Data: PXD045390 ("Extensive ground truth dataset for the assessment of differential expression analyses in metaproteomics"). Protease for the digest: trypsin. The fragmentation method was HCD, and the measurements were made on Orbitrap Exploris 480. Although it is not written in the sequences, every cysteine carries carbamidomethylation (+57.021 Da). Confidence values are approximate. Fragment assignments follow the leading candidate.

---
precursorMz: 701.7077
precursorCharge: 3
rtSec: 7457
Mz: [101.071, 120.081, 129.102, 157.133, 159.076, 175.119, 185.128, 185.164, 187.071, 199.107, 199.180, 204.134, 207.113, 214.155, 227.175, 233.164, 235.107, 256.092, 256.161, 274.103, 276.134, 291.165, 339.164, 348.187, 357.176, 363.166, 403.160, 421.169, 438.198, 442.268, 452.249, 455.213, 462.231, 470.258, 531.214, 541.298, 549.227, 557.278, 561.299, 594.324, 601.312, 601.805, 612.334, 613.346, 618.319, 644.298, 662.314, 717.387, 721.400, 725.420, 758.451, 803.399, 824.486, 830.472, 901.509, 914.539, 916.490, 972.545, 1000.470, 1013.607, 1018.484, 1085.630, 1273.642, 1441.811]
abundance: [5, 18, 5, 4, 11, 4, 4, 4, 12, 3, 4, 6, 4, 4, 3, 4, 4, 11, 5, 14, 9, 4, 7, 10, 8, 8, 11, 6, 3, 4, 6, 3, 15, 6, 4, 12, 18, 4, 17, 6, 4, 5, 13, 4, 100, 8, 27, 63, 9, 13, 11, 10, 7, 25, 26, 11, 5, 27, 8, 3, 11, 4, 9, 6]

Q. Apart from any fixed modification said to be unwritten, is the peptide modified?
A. Modifications to report: none.

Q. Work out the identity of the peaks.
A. 204.134 y2 +GK; 291.165 y3 +S; 348.187 y4 +G; 462.231 y5 +N; 561.299 y6 +V; 618.319 y7 +G; 717.387 y8 +V; 830.472 y9 +L; 901.509 y10 +A; 972.545 y11 +A; 1085.630 y12 +I; 1441.811 y16; 721.400 y16²⁺; 187.071 b2 +DA; 274.103 b3 +S; 421.169 b4 +F; 549.227 b5 +Q; 662.314 b6 +I; 1018.484 b10; 1273.642 b13 +IAA; 129.102 y1-H2O; 613.346 y14-H2O²⁺; 256.092 b3-H2O; 403.160 b4-H2O; 531.214 b5-H2O; 644.298 b6-H2O; 1000.470 b10-H2O; 159.076 a2; 157.133 int(IA-CO); 185.128 int(IA); 199.107 int(PT); 207.113 int(SF-CO); 235.107 int(SF); 276.134 int(FQ); 357.176 int(PTGT); 363.166 int(SFQ); 470.258 int(PTGTI); 541.298 int(PTGTIA); 101.071 Q immonium; 120.081 F immonium

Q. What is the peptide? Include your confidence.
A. DASFQIPTGTIAALVGVNGSGK
Confidence in the match: 99%